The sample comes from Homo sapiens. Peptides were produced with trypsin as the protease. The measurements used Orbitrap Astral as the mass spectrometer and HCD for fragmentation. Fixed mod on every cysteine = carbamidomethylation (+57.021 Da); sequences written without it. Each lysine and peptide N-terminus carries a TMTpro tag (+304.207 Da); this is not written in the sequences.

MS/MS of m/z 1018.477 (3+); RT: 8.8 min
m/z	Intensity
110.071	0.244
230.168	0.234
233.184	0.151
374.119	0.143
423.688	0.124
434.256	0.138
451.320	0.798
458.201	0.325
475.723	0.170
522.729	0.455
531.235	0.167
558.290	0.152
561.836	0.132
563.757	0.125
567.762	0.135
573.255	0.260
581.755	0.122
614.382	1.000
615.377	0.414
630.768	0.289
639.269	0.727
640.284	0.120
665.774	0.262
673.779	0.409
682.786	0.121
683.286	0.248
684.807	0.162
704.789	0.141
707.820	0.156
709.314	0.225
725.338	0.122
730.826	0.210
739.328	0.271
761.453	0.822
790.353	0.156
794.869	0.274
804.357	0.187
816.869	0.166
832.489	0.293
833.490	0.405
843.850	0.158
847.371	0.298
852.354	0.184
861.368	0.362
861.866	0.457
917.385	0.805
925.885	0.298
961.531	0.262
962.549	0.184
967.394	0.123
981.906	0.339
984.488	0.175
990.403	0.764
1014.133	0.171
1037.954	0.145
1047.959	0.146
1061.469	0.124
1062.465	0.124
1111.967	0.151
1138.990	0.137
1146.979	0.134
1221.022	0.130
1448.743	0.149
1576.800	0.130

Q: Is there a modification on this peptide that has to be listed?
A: None.

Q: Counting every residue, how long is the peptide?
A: Its length is 20 residues.

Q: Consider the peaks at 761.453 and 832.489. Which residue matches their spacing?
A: Gap 71.036: alanine (A), residue mass 71.037.

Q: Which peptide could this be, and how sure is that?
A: ECDHSQTDSLEDEEIEAFYK (99%)

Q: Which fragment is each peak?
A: 451.320 -> y1 +K | 614.382 -> y2 +Y | 761.453 -> y3 +F | 832.489 -> y4 +A | 961.531 -> y5 +E | 434.256 -> b1 +E | 709.314 -> b3 +CD | 423.688 -> b4(2+) +H | 1061.469 -> b6 +SQ | 531.235 -> b6(2+) | 581.755 -> b7(2+) +T | 639.269 -> b8(2+) +D | 682.786 -> b9(2+) +S | 739.328 -> b10(2+) +L | 861.368 -> b12(2+) +ED | 925.885 -> b13(2+) +E | 990.403 -> b14(2+) +E | 1146.979 -> b17(2+) +IEA | 458.201 -> b5-H2O(2+) | 522.729 -> b6-NH3(2+) | 573.255 -> b7-NH3(2+) | 630.768 -> b8-NH3(2+) | 673.779 -> b9-H2O(2+) | 730.826 -> b10-NH3(2+) | 852.354 -> b12-H2O(2+) | 917.385 -> b13-NH3(2+) | 981.906 -> b14-NH3(2+) | 1037.954 -> b15-H2O(2+) | 374.119 -> internal EDE | 110.071 -> H immonium | 861.866 -> b12(2+) 13C | 1062.465 -> b6 13C

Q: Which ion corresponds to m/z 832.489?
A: m/z 832.489 is assigned as y4, that is, the last 4 residues (AFYK), charge 1+.

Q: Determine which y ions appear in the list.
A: y1, y2, y3, y4 and y5.